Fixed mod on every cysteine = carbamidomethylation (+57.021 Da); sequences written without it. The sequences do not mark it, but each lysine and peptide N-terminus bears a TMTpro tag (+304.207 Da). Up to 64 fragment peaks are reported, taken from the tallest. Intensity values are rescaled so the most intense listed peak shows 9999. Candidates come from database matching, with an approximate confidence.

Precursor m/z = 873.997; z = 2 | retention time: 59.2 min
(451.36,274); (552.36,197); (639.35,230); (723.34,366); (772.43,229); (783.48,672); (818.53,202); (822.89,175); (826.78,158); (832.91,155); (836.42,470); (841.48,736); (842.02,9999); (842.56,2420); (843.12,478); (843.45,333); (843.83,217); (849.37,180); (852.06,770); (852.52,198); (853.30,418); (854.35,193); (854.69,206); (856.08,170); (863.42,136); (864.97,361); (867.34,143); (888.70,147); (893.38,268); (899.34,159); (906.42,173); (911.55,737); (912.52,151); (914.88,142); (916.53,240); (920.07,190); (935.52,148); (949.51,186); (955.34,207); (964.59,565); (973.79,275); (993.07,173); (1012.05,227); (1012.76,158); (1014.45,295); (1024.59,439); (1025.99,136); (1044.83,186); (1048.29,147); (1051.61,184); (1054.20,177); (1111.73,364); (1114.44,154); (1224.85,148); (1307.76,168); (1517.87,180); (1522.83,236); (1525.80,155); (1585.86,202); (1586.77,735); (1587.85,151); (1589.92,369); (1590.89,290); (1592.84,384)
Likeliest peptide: AM[Oxidation]LSLGAGSSTK
How sure: 90%
PTMs: oxidation on M2
Molecular formula: C62[13C]14H133N15[15N]4O24S
Bond coverage: 7 of 11
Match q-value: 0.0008
Peak labels: y1+ at 451.36 | y2+ at 552.36 | y3+ at 639.35 | b4+ at 723.34 | y5+ at 783.48 | b5-H2O+ at 818.53 | y7+ at 911.55 | y7+ isotope at 912.52 | b7+ at 964.59 | y8+ at 1024.59 | y9+ at 1111.73

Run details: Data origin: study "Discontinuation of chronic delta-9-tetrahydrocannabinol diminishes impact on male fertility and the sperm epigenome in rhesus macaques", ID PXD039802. The sample originates from Macaca mulatta. Experimental condition: run type: fraction series; material: seminal fluid; mixed conditions: pre-THC, moderate THC, heavy THC and post-discontinuation samples plus pooled reference. enzyme=trypsin. Spectra from Orbitrap Fusion. Expect fragment mass errors of up to 0.5 m/z.